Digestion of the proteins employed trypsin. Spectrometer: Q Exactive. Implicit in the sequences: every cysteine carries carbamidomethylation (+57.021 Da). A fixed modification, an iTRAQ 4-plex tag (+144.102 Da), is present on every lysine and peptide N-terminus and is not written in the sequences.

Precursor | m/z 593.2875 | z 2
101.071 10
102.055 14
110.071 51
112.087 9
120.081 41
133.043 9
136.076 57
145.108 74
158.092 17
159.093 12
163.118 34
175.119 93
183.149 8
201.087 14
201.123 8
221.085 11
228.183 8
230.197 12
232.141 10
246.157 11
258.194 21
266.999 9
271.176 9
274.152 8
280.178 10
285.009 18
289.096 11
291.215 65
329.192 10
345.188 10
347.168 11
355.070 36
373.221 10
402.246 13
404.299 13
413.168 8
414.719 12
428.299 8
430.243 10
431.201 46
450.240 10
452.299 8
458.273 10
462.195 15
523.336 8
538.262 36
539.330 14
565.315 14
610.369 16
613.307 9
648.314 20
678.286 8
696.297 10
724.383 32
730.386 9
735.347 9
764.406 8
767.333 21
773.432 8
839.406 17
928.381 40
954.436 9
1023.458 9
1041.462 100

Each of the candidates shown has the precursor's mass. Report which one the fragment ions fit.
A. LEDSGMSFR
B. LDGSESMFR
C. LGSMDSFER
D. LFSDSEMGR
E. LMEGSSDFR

Option: C; peptide: LGSMDSFER. Number of matched b and y ions: 3 for A, 5 for B, 7 for C, 5 for D and 3 for E.

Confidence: 95%
Peak assignments: y1 at 175.119, y4 at 538.262, y8 at 928.381, b1 at 258.194, b3 at 402.246, b5 at 648.314, b6 at 735.347, y1-17 at 158.092, a1 at 230.197, immonium E at 102.055, immonium R-17 at 112.087, immonium F at 120.081, whole tag at 145.108